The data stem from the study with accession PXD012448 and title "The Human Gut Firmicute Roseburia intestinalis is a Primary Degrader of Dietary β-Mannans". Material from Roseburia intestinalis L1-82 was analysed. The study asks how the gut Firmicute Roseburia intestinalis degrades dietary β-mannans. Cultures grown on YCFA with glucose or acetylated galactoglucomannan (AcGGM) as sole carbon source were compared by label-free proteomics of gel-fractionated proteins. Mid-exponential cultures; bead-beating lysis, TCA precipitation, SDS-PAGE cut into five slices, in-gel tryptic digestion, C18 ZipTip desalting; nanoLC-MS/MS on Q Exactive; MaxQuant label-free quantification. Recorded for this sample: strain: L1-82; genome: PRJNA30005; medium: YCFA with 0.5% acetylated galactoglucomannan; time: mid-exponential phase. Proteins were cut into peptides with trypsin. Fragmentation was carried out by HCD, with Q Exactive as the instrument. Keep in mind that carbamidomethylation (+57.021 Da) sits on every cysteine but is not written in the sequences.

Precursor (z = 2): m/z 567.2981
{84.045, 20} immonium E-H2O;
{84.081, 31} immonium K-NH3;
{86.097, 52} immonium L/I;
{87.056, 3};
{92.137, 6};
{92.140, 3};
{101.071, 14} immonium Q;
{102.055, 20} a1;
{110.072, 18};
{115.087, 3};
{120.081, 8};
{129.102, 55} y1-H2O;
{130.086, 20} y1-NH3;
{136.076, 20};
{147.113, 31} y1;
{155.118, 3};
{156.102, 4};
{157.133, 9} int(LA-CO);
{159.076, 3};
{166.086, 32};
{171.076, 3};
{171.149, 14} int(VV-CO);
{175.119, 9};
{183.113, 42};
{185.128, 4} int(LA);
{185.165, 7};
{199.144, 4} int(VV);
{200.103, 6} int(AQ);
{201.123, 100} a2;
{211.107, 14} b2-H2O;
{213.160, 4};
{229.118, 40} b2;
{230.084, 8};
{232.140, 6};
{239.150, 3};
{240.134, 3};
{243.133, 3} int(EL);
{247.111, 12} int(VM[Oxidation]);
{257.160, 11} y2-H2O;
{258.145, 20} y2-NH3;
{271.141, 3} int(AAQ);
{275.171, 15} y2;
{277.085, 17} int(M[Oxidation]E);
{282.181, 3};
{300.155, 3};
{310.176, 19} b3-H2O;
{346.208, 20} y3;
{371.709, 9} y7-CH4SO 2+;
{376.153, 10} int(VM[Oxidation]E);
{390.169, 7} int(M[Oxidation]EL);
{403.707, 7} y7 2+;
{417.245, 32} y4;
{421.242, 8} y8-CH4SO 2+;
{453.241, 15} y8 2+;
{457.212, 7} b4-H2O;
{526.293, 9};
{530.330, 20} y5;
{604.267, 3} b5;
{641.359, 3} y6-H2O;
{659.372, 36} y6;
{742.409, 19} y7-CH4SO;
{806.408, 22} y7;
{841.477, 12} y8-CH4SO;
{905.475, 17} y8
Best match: EVVM[Oxidation]ELAAQK
ID confidence: high, 99%
Modifications: oxidation on M4; Calculated monoisotopic mass: 1132.5798 Da; Precursor mass error: +1.6 ppm; Explained intensity: 79%